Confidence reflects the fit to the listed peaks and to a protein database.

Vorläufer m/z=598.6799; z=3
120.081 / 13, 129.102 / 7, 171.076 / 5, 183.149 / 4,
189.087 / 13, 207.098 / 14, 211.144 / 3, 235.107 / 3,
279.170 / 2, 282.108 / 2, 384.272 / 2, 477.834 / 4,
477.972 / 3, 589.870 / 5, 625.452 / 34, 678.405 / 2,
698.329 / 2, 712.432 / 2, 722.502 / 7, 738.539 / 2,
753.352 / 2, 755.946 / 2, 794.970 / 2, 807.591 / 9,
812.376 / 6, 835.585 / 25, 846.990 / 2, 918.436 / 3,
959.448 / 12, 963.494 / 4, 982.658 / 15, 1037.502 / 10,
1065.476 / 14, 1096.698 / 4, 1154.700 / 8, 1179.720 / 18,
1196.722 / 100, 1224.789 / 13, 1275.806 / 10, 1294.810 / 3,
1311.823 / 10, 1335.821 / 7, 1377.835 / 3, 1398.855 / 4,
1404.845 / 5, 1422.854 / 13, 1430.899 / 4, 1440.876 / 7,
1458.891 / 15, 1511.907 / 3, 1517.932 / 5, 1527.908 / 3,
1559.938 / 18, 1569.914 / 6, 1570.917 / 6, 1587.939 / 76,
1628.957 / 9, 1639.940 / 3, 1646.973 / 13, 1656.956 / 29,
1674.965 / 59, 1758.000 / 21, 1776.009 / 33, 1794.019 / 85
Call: VKRLKPLFNKSFEST 99%
PTMs: none; Molecular formula: C83H136N22O22; Theoretical neutral mass: 1793.0200 Da; Precursor error: -1.2 ppm; Bond coverage: 11 of 14; Protein match: Cation-dependent mannose-6-phosphate receptor (M6PR, P20645); Position in protein: 49-63; Organism: Homo sapiens; Observed mass: 1793.018 Da
Peak assignments:
120.081 / 13 (imm(F)), 129.102 / 7 (?), 171.076 / 5 (?), 183.149 / 4 (?),
189.087 / 13 (y2-18), 207.098 / 14 (y2), 211.144 / 3 (b2-17), 235.107 / 3 (int. SF),
279.170 / 2 (?), 282.108 / 2 (?), 384.272 / 2 (b3), 477.834 / 4 (?),
477.972 / 3 (?), 589.870 / 5 (?), 625.452 / 34 (b5), 678.405 / 2 (?),
698.329 / 2 (y6), 712.432 / 2 (?), 722.502 / 7 (b6), 738.539 / 2 (?),
753.352 / 2 (?), 755.946 / 2 (?), 794.970 / 2 (?), 807.591 / 9 (a7),
812.376 / 6 (y7), 835.585 / 25 (b7), 846.990 / 2 (?), 918.436 / 3 (?),
959.448 / 12 (y8), 963.494 / 4 (?), 982.658 / 15 (b8), 1037.502 / 10 (?),
1065.476 / 14 (?), 1096.698 / 4 (b9), 1154.700 / 8 (?), 1179.720 / 18 (?),
1196.722 / 100 (?), 1224.789 / 13 (b10), 1275.806 / 10 (?), 1294.810 / 3 (b11-17),
1311.823 / 10 (b11), 1335.821 / 7 (?), 1377.835 / 3 (?), 1398.855 / 4 (?),
1404.845 / 5 (?), 1422.854 / 13 (?), 1430.899 / 4 (a12), 1440.876 / 7 (b12-18),
1458.891 / 15 (b12), 1511.907 / 3 (?), 1517.932 / 5 (?), 1527.908 / 3 (?),
1559.938 / 18 (a13), 1569.914 / 6 (b13-18), 1570.917 / 6 (b13-17), 1587.939 / 76 (b13),
1628.957 / 9 (?), 1639.940 / 3 (?), 1646.973 / 13 (a14), 1656.956 / 29 (b14-18),
1674.965 / 59 (b14), 1758.000 / 21 (?), 1776.009 / 33 (?), 1794.019 / 85 (precursor)

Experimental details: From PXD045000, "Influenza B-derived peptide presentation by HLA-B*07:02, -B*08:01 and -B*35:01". Derived from Homo sapiens. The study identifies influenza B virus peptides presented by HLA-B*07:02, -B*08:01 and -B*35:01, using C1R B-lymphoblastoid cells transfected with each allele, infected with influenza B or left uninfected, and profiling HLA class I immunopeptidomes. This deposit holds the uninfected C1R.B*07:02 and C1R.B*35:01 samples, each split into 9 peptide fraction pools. Recorded for this sample: strain: C1R.B*07:02; material: B-lymphoblastoid cells; genotype: transfected with HLA-B*07:02; treatment: uninfected; extract: HLA class I peptides immunopurified with W6/32 antibody; fraction: pool 7. Protease: none. Measurements were performed with Q Exactive as the instrument.